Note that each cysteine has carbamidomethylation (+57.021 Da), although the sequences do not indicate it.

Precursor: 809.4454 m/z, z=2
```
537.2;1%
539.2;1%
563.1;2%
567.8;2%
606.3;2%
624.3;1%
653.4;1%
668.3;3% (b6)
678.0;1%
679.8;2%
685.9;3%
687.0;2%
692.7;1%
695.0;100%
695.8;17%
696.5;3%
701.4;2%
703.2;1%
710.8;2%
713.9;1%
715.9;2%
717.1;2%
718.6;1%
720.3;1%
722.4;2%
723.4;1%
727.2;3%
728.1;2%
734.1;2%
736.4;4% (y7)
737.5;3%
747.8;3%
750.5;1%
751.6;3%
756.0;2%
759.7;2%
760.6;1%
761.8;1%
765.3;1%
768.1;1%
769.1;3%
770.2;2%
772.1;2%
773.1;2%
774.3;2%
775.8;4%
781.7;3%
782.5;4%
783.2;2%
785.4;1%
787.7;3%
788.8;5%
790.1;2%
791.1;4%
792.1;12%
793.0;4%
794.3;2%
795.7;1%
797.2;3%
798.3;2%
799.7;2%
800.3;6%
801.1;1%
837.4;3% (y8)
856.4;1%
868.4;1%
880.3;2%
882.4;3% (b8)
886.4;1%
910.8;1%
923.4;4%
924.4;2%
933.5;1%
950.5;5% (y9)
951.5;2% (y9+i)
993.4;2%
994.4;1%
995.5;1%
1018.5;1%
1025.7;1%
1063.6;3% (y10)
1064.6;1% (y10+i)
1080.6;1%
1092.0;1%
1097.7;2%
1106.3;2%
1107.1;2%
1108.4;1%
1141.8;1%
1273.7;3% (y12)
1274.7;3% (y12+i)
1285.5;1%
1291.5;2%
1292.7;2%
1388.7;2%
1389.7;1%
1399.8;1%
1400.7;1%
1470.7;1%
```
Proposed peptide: TDQPIILTGFSALNK
Posterior probability: 90%
Lower-ranked matches: none
Elemental formula: C73H120N18O23 | Calculated monoisotopic mass: 1616.8774 Da | Mass error: -0.7 ppm | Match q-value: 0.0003 | Neutral mass: 1616.876 Da | Residues whose order the peaks leave open: T1-Q3, P4-I5, G9-K15

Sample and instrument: Digestion was done with trypsin. Method used for fragmentation: CID. Expect fragment mass errors of up to 0.5 m/z.